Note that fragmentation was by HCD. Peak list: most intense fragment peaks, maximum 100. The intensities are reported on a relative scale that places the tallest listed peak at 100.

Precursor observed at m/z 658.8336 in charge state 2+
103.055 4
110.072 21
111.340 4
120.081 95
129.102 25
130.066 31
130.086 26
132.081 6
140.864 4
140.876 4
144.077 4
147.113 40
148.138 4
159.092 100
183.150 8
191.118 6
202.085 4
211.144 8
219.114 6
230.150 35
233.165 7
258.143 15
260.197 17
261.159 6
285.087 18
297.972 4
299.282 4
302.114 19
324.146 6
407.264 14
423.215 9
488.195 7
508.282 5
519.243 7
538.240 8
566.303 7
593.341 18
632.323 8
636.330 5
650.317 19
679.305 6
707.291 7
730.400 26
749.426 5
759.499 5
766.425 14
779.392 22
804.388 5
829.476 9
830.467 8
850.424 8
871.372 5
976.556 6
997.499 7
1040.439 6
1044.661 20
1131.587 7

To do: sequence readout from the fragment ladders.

The precursor at m/z 658.8336, charge 2+, has a neutral mass of 1315.653 Da.

y-ion series, C-terminus onward, starting at 19.018 (water plus a proton):
y1 147.113: +128.095 = K
y2 260.197: +113.084 = L/I
y3 407.264: +147.067 = F
y4 593.341: +186.077 = W
y5 730.400: +137.059 = H
y6 829.476: +99.076 = V
From the last y ion to the intact peptide (MH+): 487.18 = an unread stretch

b series, reading in from the N-terminus, initial value a proton (1.007):
b2 302.114: +301.107 = a gap that could be D + W
b3 488.195: +186.081 = W

The steps fix {301.107}WVHWFLK, where a mass stands for residues that they leave open. Mass does not tell L from I, so L stands for either.

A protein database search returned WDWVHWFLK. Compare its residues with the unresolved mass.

WD accounts for the 301.107 gap (calc. 301.106).
The peptide's calculated mass is 1315.650 Da.

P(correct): 99%
Ion assignments: 147.113: y1 | 260.197: y2 | 407.264: y3 | 593.341: y4 | 730.400: y5 | 829.476: y6 | 508.282: y7^2 | 302.114: b2 | 488.195: b3 | 129.102: y1-18 | 130.086: y1-17 | 650.317: p-17^2 | 233.165: FL-28 internal | 261.159: FL internal | 324.146: HW internal | 423.215: WVH internal | 538.240: DWVH internal | 110.072: Imm-H | 120.081: Imm-F | 159.092: Imm-W